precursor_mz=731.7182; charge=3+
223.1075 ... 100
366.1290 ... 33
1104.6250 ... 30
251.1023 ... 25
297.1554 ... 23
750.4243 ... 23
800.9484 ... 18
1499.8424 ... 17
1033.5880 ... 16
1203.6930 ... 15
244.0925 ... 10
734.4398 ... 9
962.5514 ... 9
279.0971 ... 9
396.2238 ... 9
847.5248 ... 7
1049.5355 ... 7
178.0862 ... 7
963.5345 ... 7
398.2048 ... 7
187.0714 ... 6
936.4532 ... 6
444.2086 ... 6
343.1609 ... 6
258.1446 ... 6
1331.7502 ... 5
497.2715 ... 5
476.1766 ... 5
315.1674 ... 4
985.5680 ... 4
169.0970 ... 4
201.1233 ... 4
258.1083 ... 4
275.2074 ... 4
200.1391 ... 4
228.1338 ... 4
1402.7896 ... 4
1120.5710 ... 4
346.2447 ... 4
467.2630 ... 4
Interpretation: SYDAGVTPAQVAADISTSLAKK 99%
PTMs: none
Chemical formula: C95H157N25O34
Calculated monoisotopic mass: 2192.1325 Da
Precursor error: +0.1 ppm
Species: Ruegeria pomeroyi
Neutral mass: 2192.133 Da
Order taken from the database: S1-Y2, A4-V6, S16-L19
Labelled peaks: 169.0970 = int(PA) | 187.0714 = int(DA) | 200.1391 = int(AK) | 201.1233 = int(VT) | 223.1075 = a2 | 228.1338 = int(QV) | 244.0925 = int(DAG) | 251.1023 = b2 | 258.1083 = int(AAD) | 258.1446 = int(GVT) | 275.2074 = y2 | 279.0971 = int(YD) | 297.1554 = int(PAQ) | 343.1609 = int(DAGV) | 346.2447 = y3 | 366.1290 = b3 | 396.2238 = int(PAQV) | 398.2048 = int(TPAQ) | 467.2630 = int(PAQVA) | 476.1766 = b5-H2O | 734.4398 = y7 | 750.4243 = y15^2 | 800.9484 = y16^2 | 847.5248 = y8 | 962.5514 = y9 | 1033.5880 = y10 | 1104.6250 = y11 | 1203.6930 = y12 | 1331.7502 = y13 | 1402.7896 = y14 | 1499.8424 = y15

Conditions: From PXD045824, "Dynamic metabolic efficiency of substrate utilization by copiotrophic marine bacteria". The study covers Alteromonas macleodii and Ruegeria pomeroyi DSS-3. Conditions of this sample: strain: DSS-3; material: cells; medium: glucose + acetate. Peptides were produced with trypsin as the protease. Which instrument? Orbitrap Fusion.